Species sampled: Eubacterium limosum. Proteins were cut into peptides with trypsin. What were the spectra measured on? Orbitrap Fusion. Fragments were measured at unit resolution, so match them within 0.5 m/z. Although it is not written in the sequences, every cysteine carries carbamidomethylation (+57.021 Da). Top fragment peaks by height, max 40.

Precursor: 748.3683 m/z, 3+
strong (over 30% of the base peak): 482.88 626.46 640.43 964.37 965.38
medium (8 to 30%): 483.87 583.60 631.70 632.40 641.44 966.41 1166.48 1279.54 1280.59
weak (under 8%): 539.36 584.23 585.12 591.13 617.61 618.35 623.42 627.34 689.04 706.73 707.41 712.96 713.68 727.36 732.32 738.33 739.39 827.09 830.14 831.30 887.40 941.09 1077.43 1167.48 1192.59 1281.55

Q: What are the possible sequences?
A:
  DKNINFVGYDIPEFDITDK (prob. 0.99)

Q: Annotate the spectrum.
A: {"591.13": "y5", "738.33": "y6", "964.37": "y8", "482.88": "y8++", "1077.43": "y9", "539.36": "y9++", "1192.59": "y10", "706.73": "y12++", "732.32": "b6", "831.30": "b7", "1166.48": "b10", "583.60": "b10++", "1279.54": "b11", "640.43": "b11++", "941.09": "b16++", "631.70": "b11-NH3++ or b11-H2O++", "965.38": "y8 M+1", "1167.48": "b10 M+1", "1280.59": "b11 M+1"}